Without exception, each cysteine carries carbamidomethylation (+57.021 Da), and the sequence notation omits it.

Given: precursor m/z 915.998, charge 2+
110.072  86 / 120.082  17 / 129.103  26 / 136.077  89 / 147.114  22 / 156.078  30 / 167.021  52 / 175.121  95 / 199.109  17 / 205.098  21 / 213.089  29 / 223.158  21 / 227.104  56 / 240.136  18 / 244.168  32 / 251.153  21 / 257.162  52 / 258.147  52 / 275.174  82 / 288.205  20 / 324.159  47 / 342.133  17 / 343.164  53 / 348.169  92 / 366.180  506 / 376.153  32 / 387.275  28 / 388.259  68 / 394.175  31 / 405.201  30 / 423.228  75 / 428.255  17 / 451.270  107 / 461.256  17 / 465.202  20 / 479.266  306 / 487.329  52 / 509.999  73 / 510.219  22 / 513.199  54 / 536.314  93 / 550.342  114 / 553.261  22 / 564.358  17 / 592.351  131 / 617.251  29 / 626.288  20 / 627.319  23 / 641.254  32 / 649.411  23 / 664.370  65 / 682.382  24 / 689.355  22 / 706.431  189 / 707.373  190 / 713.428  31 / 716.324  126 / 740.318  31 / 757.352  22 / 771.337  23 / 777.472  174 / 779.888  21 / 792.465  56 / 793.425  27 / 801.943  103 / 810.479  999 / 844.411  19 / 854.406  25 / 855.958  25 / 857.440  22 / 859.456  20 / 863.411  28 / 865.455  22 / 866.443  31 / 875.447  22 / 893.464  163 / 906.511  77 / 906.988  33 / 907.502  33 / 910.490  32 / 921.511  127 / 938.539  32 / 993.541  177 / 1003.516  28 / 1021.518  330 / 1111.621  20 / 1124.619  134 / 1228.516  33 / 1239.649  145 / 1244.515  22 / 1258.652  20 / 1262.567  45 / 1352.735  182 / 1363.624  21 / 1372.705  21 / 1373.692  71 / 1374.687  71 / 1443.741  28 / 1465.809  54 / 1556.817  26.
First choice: IDHILDWQPPEVIQK
P(correct): 99%
Modifications: none; Elemental formula: C85H131N21O24; Intensity explained: 66%; Bond coverage: 13 of 14; Organism: Homo sapiens; Precursor neutral mass: 1829.981 Da; Stretches of unproven order: P10-E11
Ions assigned: imm H at 110.072, y1-18 at 129.103, y1 at 147.114, internal-PE-28 at 199.109, internal-HI-28 at 223.158, internal-PE at 227.104, internal-HI at 251.153, y2-18 at 257.162, y2-17 at 258.147, y2 at 275.174, internal-PPE at 324.159, b3-18 at 348.169, b3 at 366.180, y3 at 388.259, internal-PPEV at 423.228, a4 at 451.270, b4-18 at 461.256, b4 at 479.266, y4 at 487.329, internal-PPEVI at 536.314, a5 at 564.358, b5 at 592.351, internal-PPEVIQ at 664.370, b6 at 707.373, y6 at 713.428, y7-18 at 792.465, y13-17(2+) at 793.425, y13(2+) at 801.943, y7 at 810.479, y14(2+) at 859.456, b7-18 at 875.447, b7 at 893.464, p-18(2+) at 906.988, y8-17 at 921.511, y8 at 938.539, b8-18 at 1003.516, b8 at 1021.518, y9 at 1124.619, y10 at 1239.649, y11 at 1352.735, b12 at 1443.741, y12 at 1465.809, b13 at 1556.817

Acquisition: The biological source of the sample is Homo sapiens. Method used for fragmentation: HCD.